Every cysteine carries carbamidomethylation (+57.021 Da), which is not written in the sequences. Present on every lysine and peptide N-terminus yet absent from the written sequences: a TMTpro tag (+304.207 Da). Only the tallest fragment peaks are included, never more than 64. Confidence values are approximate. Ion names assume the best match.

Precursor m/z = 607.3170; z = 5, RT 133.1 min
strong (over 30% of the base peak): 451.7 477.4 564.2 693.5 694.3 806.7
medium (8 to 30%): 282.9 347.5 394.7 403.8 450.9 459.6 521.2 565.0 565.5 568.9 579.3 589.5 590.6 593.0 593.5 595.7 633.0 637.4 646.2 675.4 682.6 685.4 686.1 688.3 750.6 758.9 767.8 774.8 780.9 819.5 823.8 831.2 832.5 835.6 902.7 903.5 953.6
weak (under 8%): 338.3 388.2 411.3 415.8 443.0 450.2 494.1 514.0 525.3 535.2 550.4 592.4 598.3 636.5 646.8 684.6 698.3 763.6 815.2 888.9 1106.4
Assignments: 451.7 = y(1), 564.2 = y(2), 282.9 = y(2)++, 806.7 = y(4), 568.9 = y(7)++, 835.6 = y(11)++, 953.6 = b(6), 477.4 = b(6)++, 682.6 = b(10)++, 819.5 = b(12)++, 902.7 = y(5)-H2O, 347.5 = y(3)++ or b(4)++, 633.0 = y(8)++ or b(9)++, 693.5 = y(3) or b(4)
Best candidate: DVSSLFPDVVNCMQTDNLELK, firm
Modifications: only the fixed ones | Formula: C119[13C]14H216N28[15N]4O43S2 | Precursor mass error: -0.2 ppm | Source protein: AP-2 complex subunit beta (Ap2b1, Q9DBG3) | Order not shown by the fragments: D1-F6, P7-V10, N11-C12, M13-Q14, T15-N17, L18-E19

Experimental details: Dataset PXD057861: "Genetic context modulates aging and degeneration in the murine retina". Organism(s): Mus musculus. Sample details: material: retina; mixed conditions: nine mouse strains at 4, 12 and 18 months, both sexes, plus pooled carrier channel. Protein cleavage by trypsin. Acquisition details: instrument Orbitrap Eclipse, fragmentation CID. Fragment tolerance: 0.5 m/z.